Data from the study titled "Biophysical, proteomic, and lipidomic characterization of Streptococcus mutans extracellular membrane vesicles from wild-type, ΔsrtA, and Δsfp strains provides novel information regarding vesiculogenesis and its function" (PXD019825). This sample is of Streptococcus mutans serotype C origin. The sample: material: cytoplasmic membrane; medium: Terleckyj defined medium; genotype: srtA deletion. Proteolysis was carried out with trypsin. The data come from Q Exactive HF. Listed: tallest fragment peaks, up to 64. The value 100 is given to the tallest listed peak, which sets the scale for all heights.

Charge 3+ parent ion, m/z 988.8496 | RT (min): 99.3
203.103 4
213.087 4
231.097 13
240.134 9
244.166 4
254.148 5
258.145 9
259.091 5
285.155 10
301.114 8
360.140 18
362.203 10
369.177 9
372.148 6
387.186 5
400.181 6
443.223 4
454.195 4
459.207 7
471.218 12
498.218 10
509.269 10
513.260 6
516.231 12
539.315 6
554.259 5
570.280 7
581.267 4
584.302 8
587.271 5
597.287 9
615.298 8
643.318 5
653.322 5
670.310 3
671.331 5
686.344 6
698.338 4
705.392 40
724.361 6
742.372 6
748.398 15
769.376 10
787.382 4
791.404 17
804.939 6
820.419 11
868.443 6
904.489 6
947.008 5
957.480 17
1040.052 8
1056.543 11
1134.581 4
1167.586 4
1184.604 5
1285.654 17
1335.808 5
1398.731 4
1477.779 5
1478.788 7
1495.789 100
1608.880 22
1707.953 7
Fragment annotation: 203.10: TE-CO internal; 213.09: DP internal; 231.10: TE internal; 240.13: b3-H2O; 258.15: b3; 259.09: EE internal; 285.16: GQV internal; 301.11: DGQ internal; 360.14: TEE internal; 362.20: y3; 369.18: b4-H2O; 372.15: ADGQ internal; 387.19: b4; 400.18: DGQV internal; 459.21: VTEE internal; 498.22: b5-H2O; 509.27: y4; 516.23: b5; 539.32: PITQV internal; 584.30: y10-NH3²⁺; 597.29: b6-H2O; 615.30: b6; 643.32: y11²⁺; 686.34: b7; 705.39: y6; 748.40: y13²⁺; 769.38: b8-H2O; 787.38: b8; 804.94: y14²⁺; 820.42: y7; 868.44: b9-H2O; 947.01: y17²⁺; 957.48: b10; 1040.05: y19²⁺; 1056.54: y9; 1167.59: y10-NH3; 1184.60: y10; 1285.65: y11; 1398.73: y12; 1477.78: y13-H2O; 1478.79: y13-NH3; 1495.79: y13; 1608.88: y14; 1707.95: y15
Match: GVTEEVATVADGQVLPITQVHDPVFSQK
Estimated confidence: 0.99
Matched intensity: 81%
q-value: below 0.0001